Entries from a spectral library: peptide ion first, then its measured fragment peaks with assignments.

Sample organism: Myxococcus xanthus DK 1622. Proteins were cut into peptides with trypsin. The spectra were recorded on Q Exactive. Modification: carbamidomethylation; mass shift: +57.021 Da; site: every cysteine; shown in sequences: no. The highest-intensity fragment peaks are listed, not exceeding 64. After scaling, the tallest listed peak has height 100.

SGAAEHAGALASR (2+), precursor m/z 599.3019
84.0812 20
86.0970 15 L/I immonium
110.0717 74 H immonium
112.0873 17 R-NH3 immonium
129.1024 92
130.0862 11
145.0606 17 b2
147.1127 17
158.0925 12 y1-NH3
175.1190 22 y1
183.1487 40
201.1236 18
211.1444 11
216.0972 68 b3
272.1677 12
287.1363 13 b4
391.7162 40 y8 2+
411.2289 12
491.7558 12 y10 2+
525.2402 13
542.7844 55
574.3322 95 y6
624.2647 13
645.3657 100 y7
782.4247 51 y8
911.4641 15 y9
968.3964 16
987.4985 64
Est. probability: 99%

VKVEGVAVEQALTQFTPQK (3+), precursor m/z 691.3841
143.1180 5
147.1129 10 y1
171.1127 6
183.1492 6
185.1649 57
213.1598 100
226.1185 20
228.1706 8 b2
229.1181 6
230.1129 8
240.0976 11
258.1086 8
258.1449 8 y2-NH3
275.1711 5 y2
281.2226 6
286.1401 5 internal-VEG
301.1869 41
312.2276 8
326.2437 53
337.1862 4
354.2130 6 y3-H2O
357.1771 6 internal-VEQ
360.2281 12
372.2241 70 y3
382.2087 14
385.2090 7 internal-VEGV
397.3182 7
425.3117 12
428.2097 5
456.2557 5
459.2972 6
473.2682 22 y4
486.2680 12
488.2849 7
510.2665 7
513.3031 7 b5
547.3093 5
587.3569 4
612.3729 12 b6
620.3405 17 y5
644.8733 9
657.3360 10
682.3884 52
683.4011 32
702.3858 7
731.3743 9 y6-NH3
748.3981 14 y6
753.4242 12
767.4050 5
775.4191 7
782.4755 15 b8
810.4464 47
817.4304 12
849.4462 42 y7
911.5184 10 b9
940.4984 5
957.5143 58
962.5289 20 y8
1011.5490 6
1033.5701 12 y9
1039.5741 7 b10
1056.5846 26
1110.6130 12 b11
1169.6665 15
Est. probability: 99%

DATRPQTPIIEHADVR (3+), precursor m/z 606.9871
129.1025 14
130.0866 7
136.0762 8
141.1025 4
147.1129 9
155.1181 8
158.0924 7 y1-NH3
159.0762 12 a2
175.1190 32 y1
183.1129 13
183.1491 15 internal-PI-CO
187.0720 7 b2
187.1441 7
199.1810 14 internal-II-CO
200.1394 50
201.1233 4
209.1037 7 internal-HA
211.1445 8 internal-PI
215.1390 8
226.1192 4 internal-PQ
227.1751 10 internal-II
228.1342 26
229.1179 7
237.1236 4
245.0766 9
274.1873 100 y2
285.1571 10
291.1661 6
299.1598 10 y5 2+
324.1301 6 internal-HAD
330.1293 6
344.1455 6
354.6728 4 y6-H2O 2+
376.6882 6 b7-H2O 2+
385.6941 9 b7 2+
412.2085 7
425.2140 9 b8-H2O 2+
444.2212 7 b4
460.2507 14 y4
529.2739 7
579.3226 8
597.3110 28 y5
669.3364 12 b6
680.3553 4 b12 2+
726.3528 29 y6
742.3886 7 a7
752.3680 10 b7-H2O
755.3698 17
770.3774 23 b7
773.3841 7 b14 2+
773.8872 7 b14 2+ iso1
783.4220 7
814.3997 13
815.4155 7
839.4383 24 y7
841.3629 7
952.5225 15 y8
980.5126 26 b9
984.5121 23
986.4794 7
1049.5730 10 y9
1093.6007 8 b10
1098.4684 6
1222.6541 12 b11
Est. probability: 99%

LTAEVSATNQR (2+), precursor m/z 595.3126
84.0452 3 E-H2O immonium
84.0814 14
86.0971 64 L/I immonium
101.0716 3 Q immonium
102.0554 11 E immonium
110.0716 17
115.0870 4
120.0807 4
129.1024 23
130.0865 6
133.0600 3
136.0755 6
142.1227 15
145.0967 4 internal-TA-CO
146.9557 3
147.1131 6
152.1072 6
155.0818 4 internal-TA-H2O
169.1333 4
173.0921 21 internal-TA
175.1192 24 y1
183.1493 3
185.1645 12
187.1441 44 a2
197.1285 46 b2-H2O
199.1077 3
200.1028 12
201.0871 22 internal-AE
201.1234 6 internal-EV-CO
215.1395 30 b2
217.1180 13
225.0996 3
226.1182 5
228.3898 3
229.1184 3 internal-EV
232.1407 3
244.1300 4
268.1648 27 b3-H2O
271.1390 5
276.1675 4
300.1542 4 internal-AEV
302.1348 17 internal-TAE
303.1762 5 y2
355.0692 3
357.0664 4
401.2054 4 internal-TAEV
415.2185 14 b4
417.2180 5 y3
518.2676 14 y4
589.3051 28 y5
676.3361 100 y6
717.3936 9
731.3444 3
733.3353 4
734.3371 10
763.0870 3
775.4045 53 y7
805.3809 14
904.4495 29 y8
918.4661 5
957.4783 5 y9-H2O
975.4844 45 y9
1076.5262 11 y10
Est. probability: 99%